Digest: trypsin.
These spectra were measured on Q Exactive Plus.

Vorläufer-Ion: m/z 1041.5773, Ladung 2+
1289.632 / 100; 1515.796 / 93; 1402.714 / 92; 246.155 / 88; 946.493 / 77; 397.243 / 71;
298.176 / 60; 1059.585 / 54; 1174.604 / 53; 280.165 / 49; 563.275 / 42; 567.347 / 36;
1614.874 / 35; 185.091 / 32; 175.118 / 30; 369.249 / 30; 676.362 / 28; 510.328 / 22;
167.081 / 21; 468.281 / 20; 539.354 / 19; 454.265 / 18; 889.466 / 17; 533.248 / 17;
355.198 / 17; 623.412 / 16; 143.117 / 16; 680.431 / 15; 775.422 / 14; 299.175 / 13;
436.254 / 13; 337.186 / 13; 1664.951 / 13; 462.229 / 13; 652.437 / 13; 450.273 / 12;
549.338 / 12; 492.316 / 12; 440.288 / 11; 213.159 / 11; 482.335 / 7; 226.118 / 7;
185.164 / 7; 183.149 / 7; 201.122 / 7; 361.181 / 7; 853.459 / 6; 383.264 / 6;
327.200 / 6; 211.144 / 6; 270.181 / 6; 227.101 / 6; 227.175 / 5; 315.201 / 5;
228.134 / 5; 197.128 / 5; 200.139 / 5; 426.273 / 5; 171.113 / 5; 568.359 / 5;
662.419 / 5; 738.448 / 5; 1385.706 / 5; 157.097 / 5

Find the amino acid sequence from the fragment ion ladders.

In neutral form, the 2+ precursor at m/z 1041.5773 has a mass of 2081.140 Da.

y series, read from the C-terminus, beginning at water plus a proton (19.018):
y1 175.118: +156.100 = R
y2 246.155: +71.037 = A
y3 361.181: +115.026 = D
y4 462.229: +101.048 = T
y5 563.275: +101.046 = T
y6 676.362: +113.087 = L/I
y7 775.422: +99.060 = V
y8 889.466: +114.044 = N
y9 946.493: +57.027 = G
y10 1059.585: +113.092 = L/I
y11 1174.604: +115.019 = D
y12 1289.632: +115.028 = D
y13 1402.714: +113.082 = L/I
y14 1515.796: +113.082 = L/I
y15 1614.874: +99.078 = V
Interval from the last y ion to the full peptide (MH+): 467.27 = an unread stretch

b ions, from the N-terminus, starting at a proton (1.007):
b2 171.113: +170.106 = maybe A + V, or G + L/I; order not shown
b4 355.198: +184.085 = maybe P + S; order not shown
b5 468.281: +113.083 = L/I
b6 567.347: +99.066 = V
b7 680.431: +113.084 = L/I

Partial sequence: <gap 170.106><gap 184.085>LVLLDDLGNVLTTDAR. Each L may be isoleucine.

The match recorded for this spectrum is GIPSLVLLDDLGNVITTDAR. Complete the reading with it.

GI weighs 170.106, for the gap of 170.106.
PS weighs 184.085, for the gap of 184.085.
The whole peptide comes to 2081.137 Da, against 2081.140 measured.

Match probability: 99%
Annotated peaks: 143.117 (a2), 157.097 (int(PS-CO)), 167.081 (int(PS-H2O)), 171.113 (b2), 175.118 (y1), 183.149 (int(IP-CO)), 185.091 (int(PS)), 185.164 (int(LV-CO)), 201.122 (int(SL)), 211.144 (int(IP)), 213.159 (int(LV)), 227.175 (int(LL)), 246.155 (y2), 280.165 (int(IPS-H2O)), 298.176 (int(IPS)), 327.200 (a4), 337.186 (b4-H2O), 355.198 (b4), 361.181 (y3), 397.243 (int(PSLV)), 440.288 (a5), 450.273 (b5-H2O), 462.229 (y4), 468.281 (b5), 510.328 (int(PSLVL)), 539.354 (a6), 549.338 (b6-H2O), 563.275 (y5), 567.347 (b6), 623.412 (int(PSLVLL)), 652.437 (a7), 662.419 (b7-H2O), 676.362 (y6), 680.431 (b7), 775.422 (y7), 889.466 (y8), 946.493 (y9), 1059.585 (y10), 1174.604 (y11), 1289.632 (y12), 1402.714 (y13), 1515.796 (y14), 1614.874 (y15)